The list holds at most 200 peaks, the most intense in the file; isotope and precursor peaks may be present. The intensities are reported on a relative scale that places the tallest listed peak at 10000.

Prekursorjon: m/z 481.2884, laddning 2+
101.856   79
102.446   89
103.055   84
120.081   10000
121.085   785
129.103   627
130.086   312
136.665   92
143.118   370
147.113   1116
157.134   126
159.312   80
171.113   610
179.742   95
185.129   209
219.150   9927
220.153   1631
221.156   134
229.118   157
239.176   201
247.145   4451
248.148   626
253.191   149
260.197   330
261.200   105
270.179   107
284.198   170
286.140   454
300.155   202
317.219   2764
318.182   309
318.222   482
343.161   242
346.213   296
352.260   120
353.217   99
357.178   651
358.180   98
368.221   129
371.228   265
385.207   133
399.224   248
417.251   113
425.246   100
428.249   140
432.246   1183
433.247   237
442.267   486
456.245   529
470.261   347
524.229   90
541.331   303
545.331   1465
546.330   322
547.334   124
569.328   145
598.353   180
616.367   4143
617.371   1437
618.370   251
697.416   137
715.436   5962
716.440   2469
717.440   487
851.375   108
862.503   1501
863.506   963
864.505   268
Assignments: [(120.081, "F immonium"), (121.085, "F immonium M+1"), (129.103, "y1-H2O"), (130.086, "y1-NH3"), (143.118, "int(VA-CO)"), (147.113, "y1"), (157.134, "int(AL-CO)"), (171.113, "int(VA)"), (185.129, "int(AL)"), (219.150, "a2"), (220.153, "a2 M+1"), (221.156, "a2 M+2"), (229.118, "int(LD)"), (247.145, "b2"), (248.148, "b2 M+1"), (260.197, "y2"), (261.200, "y2 M+1"), (284.198, "int(VAL)"), (286.140, "int(LDG)"), (300.155, "int(ALD)"), (317.219, "y3"), (318.182, "int(FVA)"), (318.222, "y3 M+1"), (346.213, "b3"), (357.178, "int(ALDG)"), (358.180, "int(ALDG) M+1"), (399.224, "int(VALD)"), (417.251, "b4"), (432.246, "y4"), (433.247, "y4 M+1"), (545.331, "y5"), (546.330, "y5 M+1"), (547.334, "y5 M+2"), (598.353, "y6-H2O"), (616.367, "y6"), (617.371, "y6 M+1"), (618.370, "y6 M+2"), (715.436, "y7"), (716.440, "y7 M+1"), (717.440, "y7 M+2"), (862.503, "y8"), (863.506, "y8 M+1"), (864.505, "y8 M+2")]
Leading candidate: VFVALDGLK
Conf.: firm
Mods: none; Formula: C46H76N10O12; Theoretical neutral mass: 960.5644 Da; Error: -2.3 ppm; Bonds covered: 8 of 8; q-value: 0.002; Taxon: Physcomitrium patens; Observed mass: 960.562 Da; Stretches of unproven order: none

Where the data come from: The study covers Physcomitrium patens and Arabidopsis thaliana. The protease used was trypsin. Mass spectrometer used: Q Exactive.